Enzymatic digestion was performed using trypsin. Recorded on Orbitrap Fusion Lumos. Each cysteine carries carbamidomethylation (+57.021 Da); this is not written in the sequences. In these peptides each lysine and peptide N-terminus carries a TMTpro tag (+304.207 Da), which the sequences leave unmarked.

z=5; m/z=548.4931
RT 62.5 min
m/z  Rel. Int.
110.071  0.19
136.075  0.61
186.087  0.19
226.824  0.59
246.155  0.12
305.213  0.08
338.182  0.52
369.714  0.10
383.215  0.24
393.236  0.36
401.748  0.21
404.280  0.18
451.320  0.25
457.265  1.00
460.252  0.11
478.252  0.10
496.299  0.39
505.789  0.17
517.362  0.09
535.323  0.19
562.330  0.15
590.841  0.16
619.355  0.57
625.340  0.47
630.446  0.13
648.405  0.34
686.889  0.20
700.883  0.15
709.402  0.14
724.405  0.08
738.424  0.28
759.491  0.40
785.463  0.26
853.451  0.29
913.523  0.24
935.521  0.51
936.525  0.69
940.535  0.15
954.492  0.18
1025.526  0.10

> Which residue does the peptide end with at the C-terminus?
Arginine [R].

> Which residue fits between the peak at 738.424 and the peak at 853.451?
The two peaks differ by 115.027; this matches aspartate (D), residue mass 115.027.

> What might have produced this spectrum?
#1 VMIHQPLGGYQGQATDIEIHAR, almost certain

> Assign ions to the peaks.
246.155  y2
383.215  y3
496.299  y4
625.340  y5
738.424  y6
369.714  y6 2+
853.451  y7
954.492  y8
1025.526  y9
404.280  b1
535.323  b2
648.405  b3
785.463  b4
393.236  b4 2+
913.523  b5
457.265  b5 2+
505.789  b6 2+
562.330  b7 2+
590.841  b8 2+
619.355  b9 2+
700.883  b10 2+
186.087  QG internal
110.071  H immonium
136.075  Y immonium
305.213  whole tag

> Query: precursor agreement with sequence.
The calculated value is m/z 548.4932, and the resulting error is -0.1 ppm.